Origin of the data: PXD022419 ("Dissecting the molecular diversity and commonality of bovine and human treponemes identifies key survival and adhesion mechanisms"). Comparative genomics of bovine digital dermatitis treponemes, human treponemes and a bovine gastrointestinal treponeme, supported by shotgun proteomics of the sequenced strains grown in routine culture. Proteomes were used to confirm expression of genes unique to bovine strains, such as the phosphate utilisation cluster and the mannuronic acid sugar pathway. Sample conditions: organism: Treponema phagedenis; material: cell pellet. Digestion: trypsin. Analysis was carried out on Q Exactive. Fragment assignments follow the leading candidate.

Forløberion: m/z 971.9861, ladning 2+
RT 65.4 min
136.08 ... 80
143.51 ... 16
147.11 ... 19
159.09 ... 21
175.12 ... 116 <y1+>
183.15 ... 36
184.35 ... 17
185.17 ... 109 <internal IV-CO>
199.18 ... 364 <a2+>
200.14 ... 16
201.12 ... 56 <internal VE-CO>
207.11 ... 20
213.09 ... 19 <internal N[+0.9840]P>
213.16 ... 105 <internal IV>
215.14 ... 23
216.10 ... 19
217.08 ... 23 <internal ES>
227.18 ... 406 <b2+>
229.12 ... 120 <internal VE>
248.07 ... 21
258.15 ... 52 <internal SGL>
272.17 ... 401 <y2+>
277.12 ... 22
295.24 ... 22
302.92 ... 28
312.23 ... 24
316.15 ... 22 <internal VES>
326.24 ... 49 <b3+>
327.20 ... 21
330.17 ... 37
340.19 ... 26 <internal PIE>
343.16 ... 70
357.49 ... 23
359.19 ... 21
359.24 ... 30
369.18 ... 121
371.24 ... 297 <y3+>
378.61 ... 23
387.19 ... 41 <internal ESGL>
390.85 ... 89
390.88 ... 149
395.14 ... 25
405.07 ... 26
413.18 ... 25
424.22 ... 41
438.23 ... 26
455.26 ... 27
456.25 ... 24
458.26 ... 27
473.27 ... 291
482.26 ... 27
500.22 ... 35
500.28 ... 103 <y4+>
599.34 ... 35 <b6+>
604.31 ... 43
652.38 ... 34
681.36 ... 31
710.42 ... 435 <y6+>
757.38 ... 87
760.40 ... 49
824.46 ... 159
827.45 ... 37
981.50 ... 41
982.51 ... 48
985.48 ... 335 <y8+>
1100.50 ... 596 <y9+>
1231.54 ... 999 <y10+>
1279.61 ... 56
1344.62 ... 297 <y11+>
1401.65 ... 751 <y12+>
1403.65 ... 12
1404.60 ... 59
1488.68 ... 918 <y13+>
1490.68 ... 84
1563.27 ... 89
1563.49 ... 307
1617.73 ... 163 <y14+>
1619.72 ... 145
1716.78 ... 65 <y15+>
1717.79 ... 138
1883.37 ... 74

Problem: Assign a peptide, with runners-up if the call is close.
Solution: LIVESGLMDC[+57.0215]N[+0.9840]PIEVPR
Confidence: very strong
Also possible: -